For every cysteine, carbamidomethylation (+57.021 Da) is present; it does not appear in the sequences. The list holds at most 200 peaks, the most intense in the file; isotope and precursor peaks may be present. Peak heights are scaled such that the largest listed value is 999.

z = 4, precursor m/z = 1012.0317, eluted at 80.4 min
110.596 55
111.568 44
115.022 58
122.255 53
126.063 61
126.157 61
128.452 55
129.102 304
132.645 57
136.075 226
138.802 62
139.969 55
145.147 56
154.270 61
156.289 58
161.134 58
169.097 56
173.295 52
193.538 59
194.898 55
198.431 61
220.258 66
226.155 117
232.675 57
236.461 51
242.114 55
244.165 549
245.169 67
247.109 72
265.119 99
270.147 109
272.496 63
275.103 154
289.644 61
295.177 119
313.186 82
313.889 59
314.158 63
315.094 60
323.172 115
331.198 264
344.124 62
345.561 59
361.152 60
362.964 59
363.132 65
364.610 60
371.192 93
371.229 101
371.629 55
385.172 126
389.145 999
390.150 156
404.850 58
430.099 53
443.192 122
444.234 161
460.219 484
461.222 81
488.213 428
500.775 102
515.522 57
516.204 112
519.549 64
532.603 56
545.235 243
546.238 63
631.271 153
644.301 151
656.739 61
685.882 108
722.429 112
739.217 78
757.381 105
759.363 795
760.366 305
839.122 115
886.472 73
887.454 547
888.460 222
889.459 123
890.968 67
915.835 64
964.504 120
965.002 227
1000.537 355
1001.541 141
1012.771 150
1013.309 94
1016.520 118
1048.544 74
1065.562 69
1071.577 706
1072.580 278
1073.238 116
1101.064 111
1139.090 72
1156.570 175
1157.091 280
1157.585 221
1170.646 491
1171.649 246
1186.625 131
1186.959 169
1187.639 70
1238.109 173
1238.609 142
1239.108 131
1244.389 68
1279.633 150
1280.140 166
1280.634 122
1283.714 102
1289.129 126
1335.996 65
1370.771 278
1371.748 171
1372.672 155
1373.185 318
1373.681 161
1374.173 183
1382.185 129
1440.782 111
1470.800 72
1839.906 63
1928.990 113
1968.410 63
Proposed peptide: [Gln->pyro-Glu]-QYNVGPSVSKYPLRNLQPASEYTVSLVAIKGNQESPK (prob. 99%)
Formula: C181H286N48O57
Mass error: +0.5 ppm
Explained intensity: 70%
Bond coverage: 19 of 36
Residues whose order the peaks leave open: Q1-Y2, P6-V8, S9-P12, L13-Q17, P18-A19, S20-E21, T23-V24, G31-E34, P36-K37
Fragment matches: b3+ at 389.145; y7+ at 759.363; y10+ at 1071.577; y2+ at 244.165; y8+ at 887.454; y11+ at 1170.646; a4+ at 460.219; b4+ at 488.213; y9+ at 1000.537; b25-NH3++ at 1373.185; y7+ M+1 at 760.366; y1-H2O+ at 129.102; y13+ at 1370.771; y10+ M+1 at 1072.580; y3+ at 331.198; y11+ M+1 at 1171.649; b5+ at 545.235; b17++ M+1 at 965.002; immonium Y at 136.075; y8+ M+1 at 888.460; b25-NH3++ M+2 at 1374.173; b21++ at 1156.570; b22++ at 1238.109; y25++ at 1371.748; y33+++ M+1 at 1186.959; b23-H2O++ M+1 at 1280.140; y8++ at 444.234; b25-NH3++ M+1 at 1373.681; b3+ M+1 at 390.150; b25-H2O++ at 1372.672; b2+ at 275.103; b23-H2O++ at 1279.633; b22++ M+1 at 1238.609; y9+ M+1 at 1001.541; y33+++ at 1186.625; b22++ M+2 at 1239.108; internal PASE at 385.172; y8+ M+2 at 889.459; b23-H2O++ M+2 at 1280.634; b17++ at 964.504; y2-H2O+ at 226.155; y29+++ at 1073.238; internal PLRNLQ at 722.429; y13++ at 685.882; y12+ at 1283.714; y9++ at 500.775; internal SLVA at 371.229; internal YT at 265.119; internal PSVS at 371.192; y3-H2O+ at 313.186; a4+ M+1 at 461.222; b19++ at 1048.544; a2+ at 247.109; y2+ M+1 at 245.169; b5+ M+1 at 546.238; a3+ at 361.152; internal PA at 169.097; internal GPS at 242.114

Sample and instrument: This one is from Homo sapiens. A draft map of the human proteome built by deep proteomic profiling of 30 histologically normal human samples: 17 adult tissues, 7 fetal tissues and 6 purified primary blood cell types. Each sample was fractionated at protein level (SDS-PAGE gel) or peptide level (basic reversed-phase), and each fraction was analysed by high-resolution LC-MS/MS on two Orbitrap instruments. Sample details: clinical group: histologically normal; time: adult; material: gallbladder; extract: basic reversed-phase peptide fractionation; method: basic reversed-phase fractionation, LTQ Orbitrap Elite; fraction: 01. The digesting enzyme was trypsin. Fragmentation was carried out by HCD.